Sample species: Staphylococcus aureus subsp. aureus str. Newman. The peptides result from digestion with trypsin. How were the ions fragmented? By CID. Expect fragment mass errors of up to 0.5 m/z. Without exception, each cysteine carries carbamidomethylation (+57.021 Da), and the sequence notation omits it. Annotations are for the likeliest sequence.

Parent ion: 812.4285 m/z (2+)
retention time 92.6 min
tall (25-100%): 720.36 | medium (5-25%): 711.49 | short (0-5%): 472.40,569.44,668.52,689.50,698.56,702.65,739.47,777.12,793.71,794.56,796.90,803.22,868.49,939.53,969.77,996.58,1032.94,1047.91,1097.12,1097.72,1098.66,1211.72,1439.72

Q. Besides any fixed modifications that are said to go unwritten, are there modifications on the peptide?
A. Yes, modified as follows: a heavy SILAC label on K16.

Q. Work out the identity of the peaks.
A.
y5	569.44
y14-H2O^2+	711.49
y14^2+	720.36
y10	996.58
y12	1211.72
y14	1439.72

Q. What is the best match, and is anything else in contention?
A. ALPMNTGAEAVETALK(+8) 99%

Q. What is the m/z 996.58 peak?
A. mz=996.58; ion=y10; description=the last 10 residues (GAEAVETALK), charge 1+

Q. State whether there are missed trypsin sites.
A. Count: 0.

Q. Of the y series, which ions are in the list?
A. y5, y10, y12 and y14.

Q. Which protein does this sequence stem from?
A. Ornithine aminotransferase 2 (rocD2, P60297), residues 100 to 115.